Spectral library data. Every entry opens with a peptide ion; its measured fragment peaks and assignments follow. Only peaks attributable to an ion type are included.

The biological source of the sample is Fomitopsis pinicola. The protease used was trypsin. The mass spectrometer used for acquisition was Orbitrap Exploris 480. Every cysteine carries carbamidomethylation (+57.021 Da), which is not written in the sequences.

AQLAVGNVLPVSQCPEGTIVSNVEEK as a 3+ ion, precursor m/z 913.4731
```
133.04	209 [immonium C(cam)]
169.13	205 [int PV-CO]
197.13	146 [int PV]
200.10	460 [b2]
216.10	170 [int SQ]
227.10	139 [int PE]
271.14	205 [int VGN]
276.16	107 [y2]
284.16	90 [int PVS]
313.19	317 [b3]
376.13	88 [int SQC]
384.22	336 [b4]
405.20	148 [y3]
483.29	163 [b5]
572.25	221 [int PVSQC]
618.31	105 [y5]
651.33	253 [y12++]
705.34	401 [y6]
731.35	111 [y13++]
736.40	172 [b8-NH3]
753.43	326 [b8]
804.41	480 [y7]
849.49	144 [b9-NH3]
866.51	274 [b9]
917.49	209 [y8]
928.45	104 [y17-NH3++]
936.96	219 [y17++]
1018.54	121 [y9]
1075.56	351 [y10]
1204.60	121 [y11]
1283.65	111 [y12-H2O]
1284.66	119 [y12-H2O M+1]
1301.66	999 [y12]
```
Confidence in the match: 99%

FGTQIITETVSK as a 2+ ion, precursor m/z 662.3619
```
120.08	826 [immonium F]
129.10	506 [y1-H2O]
177.10	260 [a2]
205.10	282 [b2]
234.14	296 [y2]
563.31	347 [y5]
664.35	525 [y6]
777.43	999 [y7]
890.52	438 [y8]
```
Confidence in the match: 99%